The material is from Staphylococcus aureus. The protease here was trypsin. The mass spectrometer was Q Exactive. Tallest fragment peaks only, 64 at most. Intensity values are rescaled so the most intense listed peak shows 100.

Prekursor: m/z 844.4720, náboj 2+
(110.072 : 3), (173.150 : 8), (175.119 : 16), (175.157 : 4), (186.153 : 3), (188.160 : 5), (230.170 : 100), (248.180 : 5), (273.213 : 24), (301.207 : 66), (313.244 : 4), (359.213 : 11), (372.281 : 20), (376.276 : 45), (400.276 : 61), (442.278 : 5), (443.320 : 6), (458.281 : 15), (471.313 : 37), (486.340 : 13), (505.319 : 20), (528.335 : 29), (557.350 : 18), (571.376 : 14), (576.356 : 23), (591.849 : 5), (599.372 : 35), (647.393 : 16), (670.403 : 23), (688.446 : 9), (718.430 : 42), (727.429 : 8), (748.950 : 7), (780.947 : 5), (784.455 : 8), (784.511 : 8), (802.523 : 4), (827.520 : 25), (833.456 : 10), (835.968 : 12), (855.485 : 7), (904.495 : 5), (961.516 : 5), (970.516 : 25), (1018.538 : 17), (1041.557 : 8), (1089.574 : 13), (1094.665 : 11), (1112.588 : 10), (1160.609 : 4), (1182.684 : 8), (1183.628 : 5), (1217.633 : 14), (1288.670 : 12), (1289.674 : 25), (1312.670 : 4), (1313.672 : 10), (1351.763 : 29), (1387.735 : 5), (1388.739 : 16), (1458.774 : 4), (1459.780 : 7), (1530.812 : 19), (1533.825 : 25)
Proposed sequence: (+229.16)-AVAGAAGGADAAAEK(+229.16)
Certainty: secure, 99%
PTMs: a TMT 6/10/11-plex tag on the N-terminus and a TMT 6/10/11-plex tag on K15; Share of listed intensity explained: 69%; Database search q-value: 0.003; Organism: Staphylococcus aureus; Termini: one end was not made by the enzyme; Stretches of unproven order: none
What each peak is:
230.17 whole tag
301.21 b1
400.28 b2
376.28 y1
718.43 y5
471.31 b3
599.37 b5
528.34 b4
970.52 b10
273.21 a1
576.36 y3
670.40 b6
372.28 a2
505.32 y2
1018.54 y9
647.39 y4
571.38 a5
1217.63 y12
1089.57 y10
1288.67 y13
835.97 precursor-17^2+
1112.59 b12
833.46 y6
727.43 b7
784.46 b8
1041.56 b11
855.49 b9
443.32 a3
1387.74 y14
1183.63 b13
961.52 y8
904.50 y7
1160.61 y11
1312.67 b14